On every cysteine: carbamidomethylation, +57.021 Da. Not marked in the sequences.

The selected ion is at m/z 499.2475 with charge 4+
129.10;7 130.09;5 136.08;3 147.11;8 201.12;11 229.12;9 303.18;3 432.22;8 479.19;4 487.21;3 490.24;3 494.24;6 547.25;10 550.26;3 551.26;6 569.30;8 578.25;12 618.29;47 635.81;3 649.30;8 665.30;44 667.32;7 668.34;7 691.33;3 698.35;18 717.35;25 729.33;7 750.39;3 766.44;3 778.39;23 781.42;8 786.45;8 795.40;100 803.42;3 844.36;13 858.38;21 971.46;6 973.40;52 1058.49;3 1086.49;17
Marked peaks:
y1 +K 147.11
y5 569.30
y6 +E 698.35
y7 +P 795.40
y14^2 803.42
b2 +ID 229.12
b6 729.33
b9 +LDE 1086.49
y1-H2O 129.10
y1-NH3 130.09
a2 201.12
a9 1058.49
int PEDH 479.19
int PEDHV 578.25
int PEDHVA 649.30
Match: IDCSRPLDELPEDHVAK, probability 99%
Mods: only the fixed ones
Molecular formula: C84H136N24O30S
Monoisotopic mass: 1992.9575 Da
Mass error: +1.7 ppm
Intensity explained: 41%
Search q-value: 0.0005
Species: Trichoplusia ni
Order taken from the database: I1-D2, S4-P6, L7-E9, D13-A16

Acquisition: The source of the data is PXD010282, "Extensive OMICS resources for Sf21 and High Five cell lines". Organisms in this study: Spodoptera frugiperda and Trichoplusia ni. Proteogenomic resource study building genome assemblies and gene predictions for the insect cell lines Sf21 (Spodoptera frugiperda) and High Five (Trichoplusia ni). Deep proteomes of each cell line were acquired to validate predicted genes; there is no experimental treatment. The sample: strain: High Five; material: cells; extract: tryptic peptides, high pH reversed-phase prefractionated; method: MaxQuant Andromeda peak list, HCD FTMS. The digesting enzyme was trypsin. Note that fragments of known charge are reported as if singly charged.